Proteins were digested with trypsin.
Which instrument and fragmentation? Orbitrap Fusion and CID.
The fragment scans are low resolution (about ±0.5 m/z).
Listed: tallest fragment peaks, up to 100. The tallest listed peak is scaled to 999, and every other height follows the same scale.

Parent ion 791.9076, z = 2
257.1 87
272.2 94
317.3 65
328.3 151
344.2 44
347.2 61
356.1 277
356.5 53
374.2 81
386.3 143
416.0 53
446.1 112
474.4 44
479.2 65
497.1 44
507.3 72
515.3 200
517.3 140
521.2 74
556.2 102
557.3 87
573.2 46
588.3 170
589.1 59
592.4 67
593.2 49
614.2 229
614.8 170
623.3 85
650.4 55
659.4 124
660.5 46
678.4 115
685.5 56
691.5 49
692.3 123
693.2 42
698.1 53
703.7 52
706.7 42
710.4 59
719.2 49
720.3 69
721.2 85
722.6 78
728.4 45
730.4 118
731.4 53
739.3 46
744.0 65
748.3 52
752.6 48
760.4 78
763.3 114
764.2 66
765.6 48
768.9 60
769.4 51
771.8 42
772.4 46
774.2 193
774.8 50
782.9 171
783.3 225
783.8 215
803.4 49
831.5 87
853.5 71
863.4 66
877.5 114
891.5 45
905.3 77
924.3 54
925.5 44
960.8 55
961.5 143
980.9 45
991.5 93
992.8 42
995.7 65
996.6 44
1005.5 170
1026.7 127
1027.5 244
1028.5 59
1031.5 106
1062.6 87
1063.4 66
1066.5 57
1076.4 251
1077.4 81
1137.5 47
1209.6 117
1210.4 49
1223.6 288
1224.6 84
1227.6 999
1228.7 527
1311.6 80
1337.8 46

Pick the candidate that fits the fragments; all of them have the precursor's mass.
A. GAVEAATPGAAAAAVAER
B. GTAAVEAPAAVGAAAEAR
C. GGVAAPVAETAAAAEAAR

(C)
Per candidate, the matched b and y ions number 4 for A, 11 for B and 23 for C.

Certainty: confident, 99%
Annotation: a_4 = 257.1 | y_3 = 317.3 | a_5 = 328.3 | b_5 = 356.1 | y_4 = 446.1 | y_5 = 517.3 | y_6 = 588.3 | y_6 isotope = 589.1 | y_13^2 = 614.2 | b_8 = 623.3 | y_7 = 659.4 | y_7 isotope = 660.5 | y_8 = 730.4 | y_8 isotope = 731.4 | precursor-H2O^2 = 782.9 | y_9 = 831.5 | b_10 = 853.5 | y_11 = 1031.5 | b_13 = 1066.5 | y_13-H2O = 1209.6 | y_13 = 1227.6 | y_13 isotope = 1228.7 | b_16 = 1337.8